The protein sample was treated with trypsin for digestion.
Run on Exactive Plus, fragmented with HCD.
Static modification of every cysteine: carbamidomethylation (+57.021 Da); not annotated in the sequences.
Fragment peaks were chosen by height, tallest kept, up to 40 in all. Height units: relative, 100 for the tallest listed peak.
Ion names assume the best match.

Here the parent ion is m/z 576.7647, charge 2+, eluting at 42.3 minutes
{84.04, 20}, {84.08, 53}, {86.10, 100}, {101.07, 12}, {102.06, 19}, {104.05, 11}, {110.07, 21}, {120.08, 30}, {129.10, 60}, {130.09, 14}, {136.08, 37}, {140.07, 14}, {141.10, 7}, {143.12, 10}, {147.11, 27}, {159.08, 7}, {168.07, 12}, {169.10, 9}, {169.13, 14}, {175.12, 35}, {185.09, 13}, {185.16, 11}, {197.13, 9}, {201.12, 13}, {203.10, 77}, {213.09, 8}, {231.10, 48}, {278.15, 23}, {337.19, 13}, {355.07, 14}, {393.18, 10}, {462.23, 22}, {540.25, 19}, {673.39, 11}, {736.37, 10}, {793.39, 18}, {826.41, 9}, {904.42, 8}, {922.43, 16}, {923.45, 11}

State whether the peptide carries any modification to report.
Affirmative: deamidation on N8.

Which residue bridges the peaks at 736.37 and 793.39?
The gap amounts to 57.02; the matching residue is glycine (G) at residue mass 57.02.

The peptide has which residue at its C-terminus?
K, lysine.

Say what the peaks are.
147.11 y1 +K | 278.15 y2 +M | 393.18 y3 +N(deam) | 540.25 y4 +F | 736.37 y6 +PV | 793.39 y7 +G | 922.43 y8 +E | 231.10 b2 +TE | 129.10 y1-H2O | 130.09 y1-NH3 | 904.42 y8-H2O | 213.09 b2-H2O | 203.10 a2 | 84.04 E-H2O immonium | 84.08 K-NH3 immonium | 102.06 E immonium | 104.05 M immonium | 120.08 F immonium

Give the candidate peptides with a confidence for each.
TEEGPVFN(deam)MK
Posterior probability: 0.99